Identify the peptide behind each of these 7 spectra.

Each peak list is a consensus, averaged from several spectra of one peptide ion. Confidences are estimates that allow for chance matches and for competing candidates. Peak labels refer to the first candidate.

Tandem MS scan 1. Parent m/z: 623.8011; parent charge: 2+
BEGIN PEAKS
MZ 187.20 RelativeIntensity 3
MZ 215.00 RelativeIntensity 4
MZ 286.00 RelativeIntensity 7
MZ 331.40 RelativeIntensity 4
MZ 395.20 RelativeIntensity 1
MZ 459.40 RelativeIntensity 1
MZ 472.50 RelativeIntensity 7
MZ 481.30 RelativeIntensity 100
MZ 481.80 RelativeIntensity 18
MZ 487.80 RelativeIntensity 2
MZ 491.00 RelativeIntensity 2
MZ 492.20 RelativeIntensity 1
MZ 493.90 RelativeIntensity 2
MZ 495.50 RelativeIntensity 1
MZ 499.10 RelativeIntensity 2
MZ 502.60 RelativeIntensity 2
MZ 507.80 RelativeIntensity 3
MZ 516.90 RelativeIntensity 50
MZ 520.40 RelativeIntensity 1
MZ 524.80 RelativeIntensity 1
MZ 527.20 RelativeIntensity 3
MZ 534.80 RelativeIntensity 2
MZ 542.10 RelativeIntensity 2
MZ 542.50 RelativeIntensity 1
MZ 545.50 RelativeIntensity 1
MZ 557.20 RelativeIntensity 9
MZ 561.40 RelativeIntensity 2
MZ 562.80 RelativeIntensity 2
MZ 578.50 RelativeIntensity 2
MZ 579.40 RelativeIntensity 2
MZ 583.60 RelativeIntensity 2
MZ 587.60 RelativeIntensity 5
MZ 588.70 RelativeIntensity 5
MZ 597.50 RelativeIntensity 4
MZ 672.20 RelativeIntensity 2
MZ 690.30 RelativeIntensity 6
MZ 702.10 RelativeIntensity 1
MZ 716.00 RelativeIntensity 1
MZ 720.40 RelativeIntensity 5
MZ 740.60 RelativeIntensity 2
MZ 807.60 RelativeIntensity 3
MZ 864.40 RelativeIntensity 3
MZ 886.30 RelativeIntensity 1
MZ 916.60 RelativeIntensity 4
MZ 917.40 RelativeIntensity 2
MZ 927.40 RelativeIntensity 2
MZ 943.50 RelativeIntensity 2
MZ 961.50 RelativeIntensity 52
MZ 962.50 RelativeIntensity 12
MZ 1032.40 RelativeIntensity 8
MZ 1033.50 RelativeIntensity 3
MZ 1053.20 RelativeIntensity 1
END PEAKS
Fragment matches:
| m/z | ion |
|---|---|
| 331.40 | y3 +PSK |
| 557.20 | y5 +PE |
| 720.40 | y6 +Y |
| 864.40 | y8 +GS |
| 961.50 | y9 +P |
| 481.30 | y9(2+) |
| 1032.40 | y10 +A |
| 516.90 | y10(2+) |
| 215.00 | b2 +DV |
| 286.00 | b3 +A |
| 527.20 | b6 +PGS |
| 690.30 | b7 +Y |
| 916.60 | b9 +PE |
| 943.50 | y9-18 |
| 187.20 | a2 |
| 917.40 | b9 M+1 |
| 962.50 | y9 M+1 |
| 1033.50 | y10 M+1 |
Proposed sequence: DVAPGSYPEPSK 99%
Share of listed intensity explained: 76% | Protein match: Probable ubiquitin carboxyl-terminal hydrolase 12 (ubp12, O60079)

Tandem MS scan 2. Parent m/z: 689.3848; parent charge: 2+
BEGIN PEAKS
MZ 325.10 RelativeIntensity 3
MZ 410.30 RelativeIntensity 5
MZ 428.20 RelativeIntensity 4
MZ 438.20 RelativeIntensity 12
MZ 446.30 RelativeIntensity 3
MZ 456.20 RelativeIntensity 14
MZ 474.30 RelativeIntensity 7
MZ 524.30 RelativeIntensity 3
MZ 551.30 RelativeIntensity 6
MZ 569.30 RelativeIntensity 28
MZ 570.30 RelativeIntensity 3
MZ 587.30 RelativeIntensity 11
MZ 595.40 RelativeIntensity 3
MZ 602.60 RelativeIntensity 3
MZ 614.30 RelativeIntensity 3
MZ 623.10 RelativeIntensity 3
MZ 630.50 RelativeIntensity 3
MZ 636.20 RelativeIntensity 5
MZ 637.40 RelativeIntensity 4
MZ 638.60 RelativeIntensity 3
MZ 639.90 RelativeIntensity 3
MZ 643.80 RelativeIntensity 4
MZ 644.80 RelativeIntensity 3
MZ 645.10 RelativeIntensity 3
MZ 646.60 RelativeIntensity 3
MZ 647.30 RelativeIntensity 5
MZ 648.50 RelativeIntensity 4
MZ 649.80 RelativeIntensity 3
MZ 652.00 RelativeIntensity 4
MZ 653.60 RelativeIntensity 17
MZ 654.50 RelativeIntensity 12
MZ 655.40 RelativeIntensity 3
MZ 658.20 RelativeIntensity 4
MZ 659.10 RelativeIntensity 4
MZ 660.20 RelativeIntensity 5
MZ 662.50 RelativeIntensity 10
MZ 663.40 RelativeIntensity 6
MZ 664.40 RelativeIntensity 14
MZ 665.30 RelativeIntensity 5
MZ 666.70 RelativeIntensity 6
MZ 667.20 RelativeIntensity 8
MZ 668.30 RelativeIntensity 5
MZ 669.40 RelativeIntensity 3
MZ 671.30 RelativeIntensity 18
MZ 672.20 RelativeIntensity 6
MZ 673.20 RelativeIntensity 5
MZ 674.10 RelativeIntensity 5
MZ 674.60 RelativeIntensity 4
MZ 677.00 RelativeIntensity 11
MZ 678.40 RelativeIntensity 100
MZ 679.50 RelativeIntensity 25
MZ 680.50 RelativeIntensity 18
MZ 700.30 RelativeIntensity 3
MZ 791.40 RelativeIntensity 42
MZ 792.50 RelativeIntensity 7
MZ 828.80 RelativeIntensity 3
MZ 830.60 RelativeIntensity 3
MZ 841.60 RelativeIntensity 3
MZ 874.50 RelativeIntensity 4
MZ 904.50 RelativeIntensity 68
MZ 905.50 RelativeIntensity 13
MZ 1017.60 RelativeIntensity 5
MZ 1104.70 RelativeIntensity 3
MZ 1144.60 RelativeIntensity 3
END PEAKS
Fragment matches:
| m/z | ion |
|---|---|
| 678.40 | y6 |
| 791.40 | y7 +I |
| 904.50 | y8 +L |
| 1017.60 | y9 +I |
| 1104.70 | y10 +S |
| 474.30 | b5 |
| 587.30 | b6 +L |
| 700.30 | b7 +I |
| 1144.60 | b11 |
| 456.20 | b5-18 |
| 569.30 | b6-18 |
| 446.30 | a5 |
| 570.30 | b6-18 M+1 |
| 679.50 | y6 M+1 |
| 792.50 | y7 M+1 |
| 905.50 | y8 M+1 |
Proposed sequence: EGSSILIPTFVSK 99%
Share of listed intensity explained: 55% | Protein match: U3 small nucleolar RNA-associated protein 17 (utp17, O13878)

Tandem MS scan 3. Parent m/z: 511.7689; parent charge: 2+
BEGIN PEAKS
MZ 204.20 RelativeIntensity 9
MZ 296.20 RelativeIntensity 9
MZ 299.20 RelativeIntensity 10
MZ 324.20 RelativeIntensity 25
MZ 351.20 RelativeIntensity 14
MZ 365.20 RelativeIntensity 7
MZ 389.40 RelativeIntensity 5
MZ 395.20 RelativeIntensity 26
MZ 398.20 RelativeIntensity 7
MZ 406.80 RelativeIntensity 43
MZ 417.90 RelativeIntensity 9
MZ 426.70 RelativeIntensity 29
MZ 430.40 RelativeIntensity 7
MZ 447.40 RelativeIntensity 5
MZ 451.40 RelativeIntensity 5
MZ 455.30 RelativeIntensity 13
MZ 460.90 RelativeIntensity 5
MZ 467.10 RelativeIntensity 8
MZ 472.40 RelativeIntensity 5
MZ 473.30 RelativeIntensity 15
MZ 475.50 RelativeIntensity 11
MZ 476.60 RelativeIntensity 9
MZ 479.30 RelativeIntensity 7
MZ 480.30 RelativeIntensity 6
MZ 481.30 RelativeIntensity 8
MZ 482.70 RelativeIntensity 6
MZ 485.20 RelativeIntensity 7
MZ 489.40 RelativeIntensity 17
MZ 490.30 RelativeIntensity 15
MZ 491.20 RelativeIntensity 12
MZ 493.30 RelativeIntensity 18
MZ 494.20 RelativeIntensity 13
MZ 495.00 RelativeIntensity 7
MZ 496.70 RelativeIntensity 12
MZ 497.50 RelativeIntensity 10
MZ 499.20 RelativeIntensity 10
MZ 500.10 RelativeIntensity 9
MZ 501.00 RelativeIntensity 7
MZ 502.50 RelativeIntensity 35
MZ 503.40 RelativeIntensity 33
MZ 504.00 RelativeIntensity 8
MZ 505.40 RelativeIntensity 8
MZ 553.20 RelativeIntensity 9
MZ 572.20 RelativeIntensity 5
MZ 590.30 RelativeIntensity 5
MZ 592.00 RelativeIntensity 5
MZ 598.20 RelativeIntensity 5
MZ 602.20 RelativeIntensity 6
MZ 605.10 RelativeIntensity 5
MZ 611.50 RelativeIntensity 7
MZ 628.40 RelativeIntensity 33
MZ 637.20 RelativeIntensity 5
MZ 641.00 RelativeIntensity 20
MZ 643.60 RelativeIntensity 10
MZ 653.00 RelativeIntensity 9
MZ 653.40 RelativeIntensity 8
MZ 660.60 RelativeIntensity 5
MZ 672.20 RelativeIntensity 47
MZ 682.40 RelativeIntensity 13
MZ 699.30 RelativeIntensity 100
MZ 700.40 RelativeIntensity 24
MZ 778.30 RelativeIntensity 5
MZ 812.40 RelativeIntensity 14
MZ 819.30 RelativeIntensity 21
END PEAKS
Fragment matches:
| m/z | ion |
|---|---|
| 204.20 | y2 +GK |
| 351.20 | y3 +F |
| 628.40 | y5 +NY |
| 699.30 | y6 +A |
| 812.40 | y7 +I |
| 406.80 | y7(2+) |
| 324.20 | b3 +E[Glu->pyro-Glu]VI |
| 395.20 | b4 +A |
| 672.20 | b6 +NY |
| 819.30 | b7 +F |
| 296.20 | a3 |
| 481.30 | a5 |
| 502.50 | p-18(2+) |
| 700.40 | y6 M+1 |
Proposed sequence: E[Glu->pyro-Glu]VIANYFGK 98%
Share of listed intensity explained: 46% | Protein match: Heat shock protein homolog pss1 (pss1, O59838)

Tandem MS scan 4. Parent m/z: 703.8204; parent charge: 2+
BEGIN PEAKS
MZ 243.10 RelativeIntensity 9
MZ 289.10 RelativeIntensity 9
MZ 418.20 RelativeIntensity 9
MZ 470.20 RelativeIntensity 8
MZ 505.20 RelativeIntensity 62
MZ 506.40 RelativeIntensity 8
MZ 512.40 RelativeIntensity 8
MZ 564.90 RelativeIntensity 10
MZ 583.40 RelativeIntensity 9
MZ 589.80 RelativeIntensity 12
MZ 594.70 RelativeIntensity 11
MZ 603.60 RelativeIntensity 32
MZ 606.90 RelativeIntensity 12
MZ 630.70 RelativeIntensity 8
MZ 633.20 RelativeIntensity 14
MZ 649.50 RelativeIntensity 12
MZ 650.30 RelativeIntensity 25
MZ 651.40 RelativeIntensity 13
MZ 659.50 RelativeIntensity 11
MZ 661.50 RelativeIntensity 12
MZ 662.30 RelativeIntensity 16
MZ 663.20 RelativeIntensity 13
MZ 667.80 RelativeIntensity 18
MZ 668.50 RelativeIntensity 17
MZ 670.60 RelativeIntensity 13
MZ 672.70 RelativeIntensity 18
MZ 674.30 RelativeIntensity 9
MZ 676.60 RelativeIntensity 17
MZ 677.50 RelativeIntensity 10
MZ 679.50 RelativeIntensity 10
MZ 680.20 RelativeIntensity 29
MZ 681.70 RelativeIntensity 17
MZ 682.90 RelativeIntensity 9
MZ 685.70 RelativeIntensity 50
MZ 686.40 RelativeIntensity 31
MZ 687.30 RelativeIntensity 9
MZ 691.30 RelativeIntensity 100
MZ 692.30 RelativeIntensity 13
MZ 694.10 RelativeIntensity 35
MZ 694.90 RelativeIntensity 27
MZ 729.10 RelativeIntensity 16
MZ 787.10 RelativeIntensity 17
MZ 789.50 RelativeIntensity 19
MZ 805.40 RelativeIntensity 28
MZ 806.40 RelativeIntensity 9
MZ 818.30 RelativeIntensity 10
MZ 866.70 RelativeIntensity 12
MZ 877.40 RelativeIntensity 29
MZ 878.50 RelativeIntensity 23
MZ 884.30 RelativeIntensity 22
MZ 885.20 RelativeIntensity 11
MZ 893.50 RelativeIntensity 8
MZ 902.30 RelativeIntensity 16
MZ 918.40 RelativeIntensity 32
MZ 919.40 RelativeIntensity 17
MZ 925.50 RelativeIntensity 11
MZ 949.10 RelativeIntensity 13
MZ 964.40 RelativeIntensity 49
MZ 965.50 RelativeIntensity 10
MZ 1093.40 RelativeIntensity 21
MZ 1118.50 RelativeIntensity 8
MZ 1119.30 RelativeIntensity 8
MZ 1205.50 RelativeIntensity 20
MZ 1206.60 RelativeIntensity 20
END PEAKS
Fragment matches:
| m/z | ion |
|---|---|
| 289.10 | y2 +NR |
| 418.20 | y3 +E |
| 505.20 | y4 +S |
| 691.30 | y5 +W |
| 877.40 | y6 +W |
| 964.40 | y7 +S |
| 1093.40 | y8 +E |
| 603.60 | y9(2+) +L |
| 902.30 | b7 |
| 1118.50 | b9 +SE |
| 674.30 | y5-17 |
| 512.40 | b5-18 |
| 884.30 | b7-18 |
| 506.40 | y4 M+1 |
| 692.30 | y5 M+1 |
| 885.20 | b7-18 M+1 |
| 965.50 | y7 M+1 |
Proposed sequence: EALESWWSENR 99%
Share of listed intensity explained: 35% | Protein match: Uncharacterized RNA-binding protein P16F5.06 (SPBP16F5.06, Q9HFE6)

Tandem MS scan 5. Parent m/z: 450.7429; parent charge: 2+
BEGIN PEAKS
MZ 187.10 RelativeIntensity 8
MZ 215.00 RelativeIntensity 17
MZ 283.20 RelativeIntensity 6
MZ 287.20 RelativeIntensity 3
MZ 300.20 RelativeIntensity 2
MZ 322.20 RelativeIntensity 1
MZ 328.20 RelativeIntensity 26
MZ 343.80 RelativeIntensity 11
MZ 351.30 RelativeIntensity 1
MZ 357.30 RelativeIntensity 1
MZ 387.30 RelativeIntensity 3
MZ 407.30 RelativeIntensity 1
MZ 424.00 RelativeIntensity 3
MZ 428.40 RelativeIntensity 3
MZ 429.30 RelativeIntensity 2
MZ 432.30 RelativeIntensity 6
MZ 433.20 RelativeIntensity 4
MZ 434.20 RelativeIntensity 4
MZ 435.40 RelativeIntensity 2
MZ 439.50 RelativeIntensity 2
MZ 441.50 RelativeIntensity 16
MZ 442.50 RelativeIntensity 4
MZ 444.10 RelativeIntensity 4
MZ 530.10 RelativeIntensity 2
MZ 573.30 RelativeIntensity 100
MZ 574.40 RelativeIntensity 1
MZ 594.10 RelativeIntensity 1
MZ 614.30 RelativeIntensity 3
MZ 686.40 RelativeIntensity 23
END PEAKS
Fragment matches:
| m/z | ion |
|---|---|
| 573.30 | y5 |
| 287.20 | y5(2+) |
| 686.40 | y6 +I |
| 343.80 | y6(2+) |
| 215.00 | b2 +DV |
| 328.20 | b3 +I |
| 187.10 | a2 |
| 441.50 | p-18(2+) |
| 574.40 | y5 M+1 |
Proposed sequence: DVIPDSVR 90%
Share of listed intensity explained: 79% | Protein match: Putative glycine dehydrogenase (decarboxylating), mitochondrial (gcv2, Q09785)

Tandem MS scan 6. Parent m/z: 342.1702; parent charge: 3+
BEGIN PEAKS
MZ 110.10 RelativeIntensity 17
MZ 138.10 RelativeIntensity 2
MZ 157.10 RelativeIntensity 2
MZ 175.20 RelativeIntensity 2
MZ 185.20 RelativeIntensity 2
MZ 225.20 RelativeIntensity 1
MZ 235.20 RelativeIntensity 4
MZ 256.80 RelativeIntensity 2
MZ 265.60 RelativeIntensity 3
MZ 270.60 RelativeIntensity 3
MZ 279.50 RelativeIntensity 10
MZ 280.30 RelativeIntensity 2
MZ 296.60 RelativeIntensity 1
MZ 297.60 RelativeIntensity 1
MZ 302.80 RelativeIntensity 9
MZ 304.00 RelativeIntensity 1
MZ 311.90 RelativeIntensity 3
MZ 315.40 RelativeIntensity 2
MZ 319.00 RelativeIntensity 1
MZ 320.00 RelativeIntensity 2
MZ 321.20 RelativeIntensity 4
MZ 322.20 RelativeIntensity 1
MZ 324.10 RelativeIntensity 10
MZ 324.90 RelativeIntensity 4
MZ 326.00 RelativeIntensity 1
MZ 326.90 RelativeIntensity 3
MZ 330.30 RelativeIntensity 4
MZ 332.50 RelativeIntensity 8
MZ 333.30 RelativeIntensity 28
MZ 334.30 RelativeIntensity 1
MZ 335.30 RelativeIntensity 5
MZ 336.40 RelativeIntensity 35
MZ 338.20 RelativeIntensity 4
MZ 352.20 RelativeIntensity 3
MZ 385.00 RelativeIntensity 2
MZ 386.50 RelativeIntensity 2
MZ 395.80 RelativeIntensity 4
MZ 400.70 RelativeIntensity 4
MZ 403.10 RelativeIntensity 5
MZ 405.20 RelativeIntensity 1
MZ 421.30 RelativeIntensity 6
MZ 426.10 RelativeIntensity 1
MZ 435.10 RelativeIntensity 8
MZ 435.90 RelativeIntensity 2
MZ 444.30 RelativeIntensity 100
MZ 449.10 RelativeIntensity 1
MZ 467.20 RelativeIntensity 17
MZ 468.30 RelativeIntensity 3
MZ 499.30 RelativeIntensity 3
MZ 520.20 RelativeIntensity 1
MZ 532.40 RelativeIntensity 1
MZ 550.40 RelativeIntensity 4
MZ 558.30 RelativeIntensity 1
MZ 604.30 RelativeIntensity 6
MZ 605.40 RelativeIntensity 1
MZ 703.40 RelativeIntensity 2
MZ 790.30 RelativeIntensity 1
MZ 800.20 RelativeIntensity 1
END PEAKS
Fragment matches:
| m/z | ion |
|---|---|
| 175.20 | y1 +R |
| 338.20 | y2 +Y |
| 467.20 | y3 +E |
| 604.30 | y4 +H |
| 302.80 | y4(2+) |
| 703.40 | y5 +V |
| 352.20 | y5(2+) |
| 395.80 | y6(2+) +S |
| 444.30 | y7(2+) +P |
| 235.20 | b2 +HP |
| 421.30 | b4 +SV |
| 558.30 | b5 +H |
| 279.50 | b5(2+) |
| 321.20 | y2-17 |
| 336.40 | p-18(3+) |
| 110.10 | imm(H) |
| 468.30 | y3 M+1 |
| 605.40 | y4 M+1 |
Proposed sequence: HPSVHEYR 99%
Share of listed intensity explained: 63% | Protein match: Large ribosomal subunit protein mL38 (mrpl35, O14341)

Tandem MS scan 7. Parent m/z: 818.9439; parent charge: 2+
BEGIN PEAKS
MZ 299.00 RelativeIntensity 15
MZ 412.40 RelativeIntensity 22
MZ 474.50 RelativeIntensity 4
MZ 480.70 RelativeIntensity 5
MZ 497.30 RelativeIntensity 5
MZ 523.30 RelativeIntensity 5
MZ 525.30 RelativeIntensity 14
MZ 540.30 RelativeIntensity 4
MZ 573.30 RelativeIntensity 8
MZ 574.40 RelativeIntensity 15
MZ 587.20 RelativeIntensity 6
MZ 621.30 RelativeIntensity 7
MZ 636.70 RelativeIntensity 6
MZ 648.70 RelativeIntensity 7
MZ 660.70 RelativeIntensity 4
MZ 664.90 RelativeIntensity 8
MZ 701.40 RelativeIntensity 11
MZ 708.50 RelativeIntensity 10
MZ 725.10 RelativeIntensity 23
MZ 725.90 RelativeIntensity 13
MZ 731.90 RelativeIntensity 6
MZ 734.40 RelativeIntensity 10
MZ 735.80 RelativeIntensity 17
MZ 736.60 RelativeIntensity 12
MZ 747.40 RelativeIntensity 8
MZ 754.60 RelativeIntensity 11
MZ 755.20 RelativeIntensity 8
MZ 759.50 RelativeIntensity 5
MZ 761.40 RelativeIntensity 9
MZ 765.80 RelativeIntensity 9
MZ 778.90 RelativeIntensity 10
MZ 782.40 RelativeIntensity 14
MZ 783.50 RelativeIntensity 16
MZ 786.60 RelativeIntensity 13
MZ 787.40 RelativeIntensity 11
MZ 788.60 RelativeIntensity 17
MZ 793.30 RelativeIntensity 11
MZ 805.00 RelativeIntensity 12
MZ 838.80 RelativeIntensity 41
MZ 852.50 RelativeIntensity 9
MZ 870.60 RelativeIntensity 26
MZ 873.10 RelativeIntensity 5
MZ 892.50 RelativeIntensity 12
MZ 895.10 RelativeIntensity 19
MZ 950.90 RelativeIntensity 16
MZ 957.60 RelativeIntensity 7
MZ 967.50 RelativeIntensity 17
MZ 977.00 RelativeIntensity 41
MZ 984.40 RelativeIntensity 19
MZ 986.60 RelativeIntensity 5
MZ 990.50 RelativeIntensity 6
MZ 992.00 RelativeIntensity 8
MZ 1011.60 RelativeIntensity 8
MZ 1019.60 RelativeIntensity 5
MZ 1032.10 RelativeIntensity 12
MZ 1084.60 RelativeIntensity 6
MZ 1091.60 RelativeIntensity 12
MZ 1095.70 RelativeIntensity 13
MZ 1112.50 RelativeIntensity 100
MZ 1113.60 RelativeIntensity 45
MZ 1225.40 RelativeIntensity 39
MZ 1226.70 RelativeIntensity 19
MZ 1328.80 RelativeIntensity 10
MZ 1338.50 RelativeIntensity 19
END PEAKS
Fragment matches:
| m/z | ion |
|---|---|
| 838.80 | y8 |
| 1112.50 | y10 +HH |
| 1225.40 | y11 +I |
| 1338.50 | y12 +I |
| 783.50 | y14(2+) +VQ |
| 299.00 | b3 +AVQ |
| 412.40 | b4 +I |
| 525.30 | b5 +I |
| 870.60 | b8 +HHA |
| 957.60 | y9-18 |
| 782.40 | b7-17 |
| 852.50 | b8-18 |
| 1328.80 | b12-18 |
| 497.30 | a5 |
| 1113.60 | y10 M+1 |
Proposed sequence: AVQIIHHAFEISSGK 90%
Share of listed intensity explained: 42% | Protein match: Superkiller protein 3 (ski3, O94474)

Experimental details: The sample was obtained from Schizosaccharomyces pombe. Peptides were fragmented with CID. Fragments were measured at unit resolution, so match them within 0.5 m/z.